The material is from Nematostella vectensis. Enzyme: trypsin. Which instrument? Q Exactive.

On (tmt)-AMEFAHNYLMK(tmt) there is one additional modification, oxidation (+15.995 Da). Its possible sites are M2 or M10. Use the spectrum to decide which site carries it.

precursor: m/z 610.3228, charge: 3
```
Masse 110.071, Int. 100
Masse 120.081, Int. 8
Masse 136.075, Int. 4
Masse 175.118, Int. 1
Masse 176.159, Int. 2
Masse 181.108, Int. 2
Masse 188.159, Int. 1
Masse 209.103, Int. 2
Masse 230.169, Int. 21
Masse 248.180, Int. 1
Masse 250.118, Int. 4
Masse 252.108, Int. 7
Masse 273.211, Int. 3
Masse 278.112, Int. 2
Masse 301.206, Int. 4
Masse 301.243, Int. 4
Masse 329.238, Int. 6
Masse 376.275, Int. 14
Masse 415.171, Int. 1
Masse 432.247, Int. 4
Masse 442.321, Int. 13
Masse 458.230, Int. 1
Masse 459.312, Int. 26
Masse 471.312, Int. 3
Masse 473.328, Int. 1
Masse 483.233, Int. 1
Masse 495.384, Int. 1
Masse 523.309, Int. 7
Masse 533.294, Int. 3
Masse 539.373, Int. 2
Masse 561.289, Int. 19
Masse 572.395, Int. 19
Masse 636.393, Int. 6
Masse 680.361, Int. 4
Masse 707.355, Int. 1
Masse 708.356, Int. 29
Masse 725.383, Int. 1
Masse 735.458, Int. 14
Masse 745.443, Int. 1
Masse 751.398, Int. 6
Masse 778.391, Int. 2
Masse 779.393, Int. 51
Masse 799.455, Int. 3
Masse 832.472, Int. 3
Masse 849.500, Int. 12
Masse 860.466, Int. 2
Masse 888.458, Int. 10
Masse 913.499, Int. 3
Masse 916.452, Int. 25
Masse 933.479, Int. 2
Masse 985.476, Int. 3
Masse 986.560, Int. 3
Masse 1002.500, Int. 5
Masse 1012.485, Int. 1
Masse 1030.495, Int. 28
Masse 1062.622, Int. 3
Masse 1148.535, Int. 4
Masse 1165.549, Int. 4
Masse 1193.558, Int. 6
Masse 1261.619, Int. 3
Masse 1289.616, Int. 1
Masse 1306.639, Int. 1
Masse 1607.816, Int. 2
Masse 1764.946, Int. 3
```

For b(4) at 708.356, b(5) at 779.393 and b(7) at 1030.495, M10 gives a match and placement on M2 gives none. So it is M10: (tmt)-AMEFAHNYLM(ox)K(tmt).

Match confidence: high
Marked peaks:
* 110.071 = immonium H
* 779.393 = b(5)
* 708.356 = b(4)
* 1030.495 = b(7)
* 459.312 = y(2)-CH4SO
* 916.452 = b(6)
* 230.169 = whole tag
* 561.289 = b(3)
* 572.395 = y(3)-CH4SO
* 735.458 = y(4)-CH4SO
* 376.275 = y(1)
* 849.500 = y(5)-CH4SO
* 888.458 = a(6)
* 120.081 = immonium F
* 523.309 = y(2)
* 252.108 = int HN
* 636.393 = y(3)
* 751.398 = a(5)
* 1193.558 = b(8)
* 1002.500 = a(7)
* 680.361 = a(4)
* 136.075 = immonium Y
* 250.118 = int NY-CO
* 301.206 = b(1)
* 432.247 = b(2)
* 799.455 = y(4)
* 273.211 = a(1)
* 913.499 = y(5)
* 986.560 = y(6)-CH4SO
* 533.294 = a(3)
* 181.108 = int AH-CO
* 278.112 = int NY
* 209.103 = int AH
* 1289.616 = b(9)-NH3
* 415.171 = int HNY
* 1012.485 = b(7)-H2O
* 1306.639 = b(9)